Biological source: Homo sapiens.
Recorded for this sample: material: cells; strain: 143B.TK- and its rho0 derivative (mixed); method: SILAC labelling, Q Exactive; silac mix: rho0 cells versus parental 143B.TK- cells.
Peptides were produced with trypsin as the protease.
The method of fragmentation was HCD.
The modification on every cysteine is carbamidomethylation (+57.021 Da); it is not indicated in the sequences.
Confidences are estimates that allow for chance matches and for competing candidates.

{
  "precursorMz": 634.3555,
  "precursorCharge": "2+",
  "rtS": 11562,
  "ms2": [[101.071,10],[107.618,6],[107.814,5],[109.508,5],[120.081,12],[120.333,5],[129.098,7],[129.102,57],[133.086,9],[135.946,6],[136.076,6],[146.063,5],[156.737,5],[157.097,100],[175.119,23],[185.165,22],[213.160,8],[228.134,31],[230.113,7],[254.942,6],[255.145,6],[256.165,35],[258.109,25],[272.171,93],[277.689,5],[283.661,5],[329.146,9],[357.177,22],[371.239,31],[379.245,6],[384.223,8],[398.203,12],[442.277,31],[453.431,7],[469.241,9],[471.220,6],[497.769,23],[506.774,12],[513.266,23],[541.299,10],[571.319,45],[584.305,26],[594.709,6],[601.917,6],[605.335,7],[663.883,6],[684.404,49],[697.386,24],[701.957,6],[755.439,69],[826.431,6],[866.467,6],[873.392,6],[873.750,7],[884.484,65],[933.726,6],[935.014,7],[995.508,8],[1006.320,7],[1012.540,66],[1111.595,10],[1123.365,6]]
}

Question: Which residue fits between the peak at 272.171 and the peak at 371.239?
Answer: The gap equals 99.068 and corresponds to valine (V), which has a residue mass of 99.068.

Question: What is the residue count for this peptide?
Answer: Residue count: 11.

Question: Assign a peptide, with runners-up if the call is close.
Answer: [Carbamyl]-LVQEALEAVPR [confident, 99%]

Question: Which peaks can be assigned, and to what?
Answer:
- 157.097: b1
- 272.171: y2
- 755.439: y7
- 1012.540: y9
- 884.484: y8
- 129.102: a1
- 684.404: y6
- 571.319: y5
- 256.165: b2
- 442.277: y4
- 228.134: int(VQ)
- 371.239: y3
- 584.305: b5
- 258.109: int(QE)
- 697.386: b6
- 175.119: y1
- 513.266: b4
- 497.769: y9-H2O^2
- 357.177: int(VQE)
- 506.774: y9^2
- 101.071: immonium Q
- 329.146: int(QEA)
- 995.508: y9-NH3
- 384.223: b3
- 230.113: int(QE-CO)
- 866.467: y8-H2O
- 826.431: b7
- 255.145: y2-NH3

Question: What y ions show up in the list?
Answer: y1, y2, y3, y4, y5, y6, y7, y8 and y9.